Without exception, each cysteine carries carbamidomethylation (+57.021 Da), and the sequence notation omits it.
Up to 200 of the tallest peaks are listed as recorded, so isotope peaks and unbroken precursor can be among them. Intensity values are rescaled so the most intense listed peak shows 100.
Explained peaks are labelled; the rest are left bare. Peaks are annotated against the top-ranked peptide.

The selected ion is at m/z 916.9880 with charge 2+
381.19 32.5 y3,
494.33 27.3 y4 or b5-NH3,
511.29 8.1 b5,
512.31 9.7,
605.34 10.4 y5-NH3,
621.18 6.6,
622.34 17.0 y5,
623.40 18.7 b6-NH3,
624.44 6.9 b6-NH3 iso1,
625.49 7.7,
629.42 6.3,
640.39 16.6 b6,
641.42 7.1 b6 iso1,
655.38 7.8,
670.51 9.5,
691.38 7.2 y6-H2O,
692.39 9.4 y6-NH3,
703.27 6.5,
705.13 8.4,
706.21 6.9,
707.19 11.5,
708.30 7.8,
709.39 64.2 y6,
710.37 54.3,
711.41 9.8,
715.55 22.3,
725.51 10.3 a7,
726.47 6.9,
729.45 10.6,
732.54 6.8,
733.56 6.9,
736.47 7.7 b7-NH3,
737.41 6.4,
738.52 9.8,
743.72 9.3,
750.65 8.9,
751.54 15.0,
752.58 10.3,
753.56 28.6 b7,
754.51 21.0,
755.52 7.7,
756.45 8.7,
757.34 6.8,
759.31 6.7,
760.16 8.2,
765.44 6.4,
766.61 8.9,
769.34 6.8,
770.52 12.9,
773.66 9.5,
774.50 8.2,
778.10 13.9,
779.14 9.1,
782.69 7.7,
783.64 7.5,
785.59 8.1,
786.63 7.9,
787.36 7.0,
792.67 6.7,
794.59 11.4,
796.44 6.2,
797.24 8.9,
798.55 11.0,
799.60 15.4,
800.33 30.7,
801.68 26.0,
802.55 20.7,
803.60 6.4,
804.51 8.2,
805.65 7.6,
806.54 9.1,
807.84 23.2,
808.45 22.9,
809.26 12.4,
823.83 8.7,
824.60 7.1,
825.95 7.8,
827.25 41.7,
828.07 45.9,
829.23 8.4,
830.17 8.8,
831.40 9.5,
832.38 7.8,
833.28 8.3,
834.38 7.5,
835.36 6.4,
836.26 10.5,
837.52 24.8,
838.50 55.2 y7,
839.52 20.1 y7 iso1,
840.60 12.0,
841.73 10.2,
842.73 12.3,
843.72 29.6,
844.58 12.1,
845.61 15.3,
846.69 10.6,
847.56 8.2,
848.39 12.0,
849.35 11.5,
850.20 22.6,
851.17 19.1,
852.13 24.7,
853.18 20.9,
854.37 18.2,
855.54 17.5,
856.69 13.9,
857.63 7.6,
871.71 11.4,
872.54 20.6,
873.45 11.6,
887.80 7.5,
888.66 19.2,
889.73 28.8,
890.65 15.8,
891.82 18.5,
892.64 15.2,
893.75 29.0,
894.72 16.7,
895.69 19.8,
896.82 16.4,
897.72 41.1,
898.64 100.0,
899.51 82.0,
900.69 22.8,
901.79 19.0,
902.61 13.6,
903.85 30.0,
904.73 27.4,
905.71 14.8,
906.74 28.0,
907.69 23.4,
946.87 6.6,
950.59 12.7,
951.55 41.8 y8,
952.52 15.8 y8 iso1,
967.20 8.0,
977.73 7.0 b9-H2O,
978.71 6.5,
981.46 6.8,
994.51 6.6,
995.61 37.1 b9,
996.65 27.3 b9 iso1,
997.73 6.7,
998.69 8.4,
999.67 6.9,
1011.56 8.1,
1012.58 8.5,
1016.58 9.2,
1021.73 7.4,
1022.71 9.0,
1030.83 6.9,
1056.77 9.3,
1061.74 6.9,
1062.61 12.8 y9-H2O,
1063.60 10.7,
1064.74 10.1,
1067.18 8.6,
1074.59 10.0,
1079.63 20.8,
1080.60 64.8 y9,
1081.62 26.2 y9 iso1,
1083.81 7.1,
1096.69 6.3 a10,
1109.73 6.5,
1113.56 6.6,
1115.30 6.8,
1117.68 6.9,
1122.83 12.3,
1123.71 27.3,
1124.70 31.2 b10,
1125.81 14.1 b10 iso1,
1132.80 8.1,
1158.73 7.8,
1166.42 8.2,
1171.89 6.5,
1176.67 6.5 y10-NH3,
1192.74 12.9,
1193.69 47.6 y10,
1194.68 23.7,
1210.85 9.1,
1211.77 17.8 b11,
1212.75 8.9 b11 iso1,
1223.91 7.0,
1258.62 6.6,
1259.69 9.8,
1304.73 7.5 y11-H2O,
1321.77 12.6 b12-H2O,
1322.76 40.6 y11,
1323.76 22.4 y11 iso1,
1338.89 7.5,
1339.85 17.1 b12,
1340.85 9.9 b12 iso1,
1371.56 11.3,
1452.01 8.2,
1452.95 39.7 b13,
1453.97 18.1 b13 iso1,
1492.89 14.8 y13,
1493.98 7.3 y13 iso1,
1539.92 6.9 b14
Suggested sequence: VLQGLEIELQ[+0.9840]SQLSM[+15.9949]K [90%] or VLQGLEIELQSQ[+0.9840]LSM[+15.9949]K [10%]
The doubt is over which residue is modified.
Elemental formula: C79H137N19O28S | Calculated mass: 1831.9601 Da | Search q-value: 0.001 | From protein: Keratin, type I cytoskeletal 16 (KRT16, P08779) | Protein's organism: Homo sapiens

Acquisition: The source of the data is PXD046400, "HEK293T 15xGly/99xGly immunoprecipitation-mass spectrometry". The sample is from Homo sapiens. The peptides result from digestion with trypsin. Measured on LTQ Orbitrap Elite (CID). The fragment scans are low resolution (about ±0.5 m/z).